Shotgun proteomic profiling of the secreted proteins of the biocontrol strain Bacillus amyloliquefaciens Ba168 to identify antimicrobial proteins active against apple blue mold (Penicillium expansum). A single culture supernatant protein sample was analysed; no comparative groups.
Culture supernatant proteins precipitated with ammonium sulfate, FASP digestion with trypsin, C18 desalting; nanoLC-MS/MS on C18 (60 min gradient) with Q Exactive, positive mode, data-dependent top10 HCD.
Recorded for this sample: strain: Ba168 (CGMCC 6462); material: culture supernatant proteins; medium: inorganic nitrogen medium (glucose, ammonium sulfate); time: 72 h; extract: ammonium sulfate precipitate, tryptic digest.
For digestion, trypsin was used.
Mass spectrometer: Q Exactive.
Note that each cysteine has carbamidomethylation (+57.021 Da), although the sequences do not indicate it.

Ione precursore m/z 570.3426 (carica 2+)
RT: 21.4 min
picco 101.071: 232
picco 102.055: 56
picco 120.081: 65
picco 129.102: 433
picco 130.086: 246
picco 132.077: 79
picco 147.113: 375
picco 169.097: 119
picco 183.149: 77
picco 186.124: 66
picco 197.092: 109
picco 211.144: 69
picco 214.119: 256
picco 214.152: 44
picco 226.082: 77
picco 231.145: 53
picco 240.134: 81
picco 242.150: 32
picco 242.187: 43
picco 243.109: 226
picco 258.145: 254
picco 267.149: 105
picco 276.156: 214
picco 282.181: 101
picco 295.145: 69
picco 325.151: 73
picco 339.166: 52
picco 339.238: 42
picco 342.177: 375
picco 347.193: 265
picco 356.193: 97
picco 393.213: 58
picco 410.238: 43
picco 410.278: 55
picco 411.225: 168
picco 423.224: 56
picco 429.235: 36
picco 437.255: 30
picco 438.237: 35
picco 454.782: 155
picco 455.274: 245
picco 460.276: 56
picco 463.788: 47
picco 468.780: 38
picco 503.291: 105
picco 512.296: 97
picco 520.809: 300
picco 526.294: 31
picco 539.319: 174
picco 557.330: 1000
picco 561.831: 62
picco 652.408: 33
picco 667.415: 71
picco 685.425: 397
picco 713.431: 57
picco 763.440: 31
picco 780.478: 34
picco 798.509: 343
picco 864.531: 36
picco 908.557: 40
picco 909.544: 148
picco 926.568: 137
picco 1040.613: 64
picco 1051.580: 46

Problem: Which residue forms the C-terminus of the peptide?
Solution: Lysine, symbol K.

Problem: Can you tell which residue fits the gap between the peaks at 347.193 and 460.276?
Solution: The distance between the peaks is 113.083, which fits the residue mass of leucine or isoleucine (L/I), 113.084.

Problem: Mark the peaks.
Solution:
mz,ion
147.113,y1 +K
276.156,y2 +E
347.193,y3 +A
460.276,y4 +I
557.330,y5 +P
685.425,y6 +K
798.509,y7 +L
926.568,y8 +Q
463.788,y8(2+)
1040.613,y9 +N
520.809,y9(2+)
214.119,b2 +VN
342.177,b3 +Q
864.531,b8
129.102,y1-H2O
130.086,y1-NH3
258.145,y2-H2O
539.319,y5-H2O
667.415,y6-H2O
908.557,y8-H2O
909.544,y8-NH3
454.782,y8-H2O(2+)
455.274,y8-NH3(2+)
512.296,y9-NH3(2+)
197.092,b2-NH3
325.151,b3-NH3
437.255,b4-H2O
438.237,b4-NH3
186.124,a2
561.831,p-NH3(2+)
183.149,internal-PI-CO
211.144,internal-PI
242.150,internal-QL
242.187,internal-LK
243.109,internal-NQ
282.181,internal-PIA
339.238,internal-LKP
356.193,internal-NQL
410.278,internal-KPIA
411.225,internal-PIAE
101.071,imm(Q)
102.055,imm(E)

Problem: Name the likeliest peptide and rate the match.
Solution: VNQLKPIAEK - confident

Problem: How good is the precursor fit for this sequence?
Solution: Referenced to the computed m/z of 570.3428, the error is -0.3 ppm.

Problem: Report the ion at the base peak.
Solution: It is y5 at m/z 557.330: the last 5 residues (PIAEK), charge 1+.

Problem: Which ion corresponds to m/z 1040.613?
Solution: m/z 1040.613 is labelled y9, which refers to the last 9 residues (NQLKPIAEK), charge 1+.

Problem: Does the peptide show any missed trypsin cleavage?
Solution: None present.